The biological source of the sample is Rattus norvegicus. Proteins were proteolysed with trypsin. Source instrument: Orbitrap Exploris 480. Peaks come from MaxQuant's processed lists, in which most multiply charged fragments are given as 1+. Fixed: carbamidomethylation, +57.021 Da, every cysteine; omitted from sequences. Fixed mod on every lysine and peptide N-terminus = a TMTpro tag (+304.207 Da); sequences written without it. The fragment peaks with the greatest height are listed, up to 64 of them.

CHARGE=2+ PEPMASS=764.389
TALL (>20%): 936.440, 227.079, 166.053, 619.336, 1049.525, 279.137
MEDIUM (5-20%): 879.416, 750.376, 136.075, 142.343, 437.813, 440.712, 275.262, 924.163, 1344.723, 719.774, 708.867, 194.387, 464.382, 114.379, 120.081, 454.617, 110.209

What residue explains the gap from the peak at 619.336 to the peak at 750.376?
Peak-to-peak difference 131.040; matches methionine (M), residue mass 131.040.

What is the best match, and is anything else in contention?
EANMEGIVTIM(ox) (99%)

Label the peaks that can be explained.
y1	166.053
y2	279.137
b3	619.336
b4	750.376
b5	879.416
b6	936.440
b7	1049.525
b10-H2O	1344.723

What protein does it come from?
Neural cell adhesion molecule 1 (Ncam1, P13596), residues 565 to 575.

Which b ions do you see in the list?
b3, b4, b5, b6 and b7.

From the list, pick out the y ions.
y1 and y2.